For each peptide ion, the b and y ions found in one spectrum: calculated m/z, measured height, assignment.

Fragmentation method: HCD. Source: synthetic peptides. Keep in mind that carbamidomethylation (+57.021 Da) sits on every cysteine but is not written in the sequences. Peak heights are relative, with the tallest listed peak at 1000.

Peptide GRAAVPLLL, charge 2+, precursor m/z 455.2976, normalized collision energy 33
(665.409,1000) [b7],
(455.272,370) [b5],
(276.666,290) [b6 2+],
(245.186,170) [y2],
(778.493,140) [b8],
(132.102,130) [y1],
(356.204,70) [b4],
(552.325,30) [b6],
(333.208,20) [b7 2+]

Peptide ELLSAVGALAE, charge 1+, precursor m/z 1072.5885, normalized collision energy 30
(741.414,1000) [b8],
(514.287,789) [b5],
(243.134,676) [b2],
(356.218,493) [b3],
(670.377,493) [b7],
(613.356,423) [b6],
(854.498,282) [b9],
(559.309,239) [y6],
(443.250,197) [b4],
(219.098,183) [y2],
(332.182,141) [y3],
(460.240,113) [y5]

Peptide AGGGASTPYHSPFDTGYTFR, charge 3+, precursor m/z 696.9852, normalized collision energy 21
(888.405,1000) [y15 2+],
(794.365,800) [y13 2+],
(844.889,420) [y14 2+],
(314.146,390) [b5],
(923.923,280) [y16 2+],
(673.294,240) [b14 2+],
(980.945,240) [y18 2+],
(243.109,210) [b4],
(643.320,180) [y5],
(952.434,170) [y17 2+],
(744.367,140) [y6],
(1009.456,140) [y19 2+],
(129.066,120) [b2],
(186.087,110) [b3],
(859.394,100) [y7],
(1103.516,90) [y9],
(502.226,80) [b7],
(552.261,80) [y9 2+],
(401.178,70) [b6],
(664.307,70) [y11 2+],
(586.298,60) [y4],
(595.777,60) [y10 2+],
(723.818,60) [b15 2+],
(423.235,50) [y3],
(493.720,50) [b11 2+],
(1190.548,50) [y10],
(986.433,40) [b11],
(372.687,30) [y6 2+],
(615.781,30) [b13 2+],
(175.119,20) [y1],
(322.187,20) [y2]

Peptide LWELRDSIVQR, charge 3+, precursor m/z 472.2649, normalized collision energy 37
(651.352,1000) [y10 2+],
(558.312,910) [y9 2+],
(493.791,690) [y8 2+],
(175.119,400) [y1],
(602.362,220) [y5],
(717.389,210) [y6],
(402.246,190) [y3],
(303.178,90) [y2],
(300.171,80) [b2],
(437.249,60) [y7 2+],
(515.330,60) [y4],
(900.457,60) [b7]